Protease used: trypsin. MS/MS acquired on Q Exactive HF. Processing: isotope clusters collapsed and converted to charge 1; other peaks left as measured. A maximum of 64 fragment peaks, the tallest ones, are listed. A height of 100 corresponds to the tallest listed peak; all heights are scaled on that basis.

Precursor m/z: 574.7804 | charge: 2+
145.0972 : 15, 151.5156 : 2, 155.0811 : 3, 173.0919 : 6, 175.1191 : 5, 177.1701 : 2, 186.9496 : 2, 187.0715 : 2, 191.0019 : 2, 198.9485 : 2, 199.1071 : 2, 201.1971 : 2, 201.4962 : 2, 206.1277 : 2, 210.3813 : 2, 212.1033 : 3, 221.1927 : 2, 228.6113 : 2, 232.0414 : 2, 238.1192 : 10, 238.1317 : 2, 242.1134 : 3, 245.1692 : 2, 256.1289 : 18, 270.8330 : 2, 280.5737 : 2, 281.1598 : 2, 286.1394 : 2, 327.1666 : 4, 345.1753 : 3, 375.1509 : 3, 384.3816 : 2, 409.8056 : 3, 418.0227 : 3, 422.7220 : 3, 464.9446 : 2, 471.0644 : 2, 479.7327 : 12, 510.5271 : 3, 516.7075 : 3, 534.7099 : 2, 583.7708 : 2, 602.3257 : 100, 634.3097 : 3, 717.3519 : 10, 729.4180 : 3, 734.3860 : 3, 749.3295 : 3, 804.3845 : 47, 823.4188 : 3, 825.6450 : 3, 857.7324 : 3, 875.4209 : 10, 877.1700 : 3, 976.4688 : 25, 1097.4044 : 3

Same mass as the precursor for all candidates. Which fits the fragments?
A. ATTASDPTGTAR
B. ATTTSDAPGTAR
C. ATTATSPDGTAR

Answer: A
b and y ions that find a matching peak: 8 for A, 4 for B and 6 for C.

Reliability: firm, 99%
Fragment annotation:
602.3257  y6
804.3845  y8
976.4688  y10
256.1289  b3-H2O
145.0972  a2
479.7327  y10-H2O++
717.3519  y7
875.4209  y9
173.0919  b2
175.1191  y1
327.1666  b4-H2O
345.1753  b4
155.0811  b2-H2O
375.1509  int TASD
199.1071  int PT